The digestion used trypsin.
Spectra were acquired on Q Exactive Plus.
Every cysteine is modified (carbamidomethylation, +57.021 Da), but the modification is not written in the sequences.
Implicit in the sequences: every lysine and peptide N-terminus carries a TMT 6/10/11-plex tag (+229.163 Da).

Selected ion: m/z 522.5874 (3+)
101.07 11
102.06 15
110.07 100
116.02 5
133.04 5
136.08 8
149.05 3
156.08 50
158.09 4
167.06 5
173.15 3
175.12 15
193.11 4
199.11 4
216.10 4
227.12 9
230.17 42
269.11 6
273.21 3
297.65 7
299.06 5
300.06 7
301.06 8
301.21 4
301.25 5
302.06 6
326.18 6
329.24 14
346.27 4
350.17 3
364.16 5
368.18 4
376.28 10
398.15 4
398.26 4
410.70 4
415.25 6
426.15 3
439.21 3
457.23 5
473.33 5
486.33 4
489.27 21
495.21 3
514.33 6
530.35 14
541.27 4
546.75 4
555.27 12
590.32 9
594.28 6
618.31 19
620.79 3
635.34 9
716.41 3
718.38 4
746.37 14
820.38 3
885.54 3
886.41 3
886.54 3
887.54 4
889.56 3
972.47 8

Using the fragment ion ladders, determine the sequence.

Precursor m/z 522.5874 at 3+ works out to 1564.740 Da neutral mass.

y-ion series, C-terminus onward, starting at 19.018 (water plus a proton):
y1 156.08: +137.06 = H
y2 227.12: +71.04 = A
y3 326.18: +99.06 = V
y4 457.23: +131.05 = M
y5 594.28: +137.05 = H
y7 820.38: +226.10 = a gap, perhaps E + P
Whole peptide (MH+) minus the last y ion: 745.37 = a gap, not read here

b ions: N-terminus first, starting mass one proton (1.007):
b1 329.24: +328.23 = V with the terminal +229.16
b2 489.27: +160.03 = C(+57.02)
b3 618.31: +129.04 = E
b4 746.37: +128.06 = Q
b6 972.47: +226.10 = a gap, perhaps E + P

These steps get as far as VCEQ<226.10>HMVAH, leaving the gaps open.

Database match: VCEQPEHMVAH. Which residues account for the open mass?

226.10 Da is PE, whose residues add up to 226.095.
Calculated mass 1564.733 Da; observed 1564.740 Da.

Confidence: 0.99
Peak labels: imm. Q (101.07), imm. E (102.06), imm. H (110.07), imm. C(cam) (133.04), y1+ (156.08), y2+ (227.12), cleaved tag (230.17), internal HM (269.11), y5++ (297.65), a1+ (301.25), y3+ (326.18), b1+ (329.24), internal PEH (364.16), internal HMV (368.18), internal EHM (398.15), y7++ (410.70), y4-H2O+ (439.21), y4+ (457.23), b2+ (489.27), b7-NH3++ (546.75), b7++ (555.27), a3+ (590.32), y5+ (594.28), b3+ (618.31), b8++ (620.79), a4+ (718.38), b4+ (746.37), y7+ (820.38), b6+ (972.47)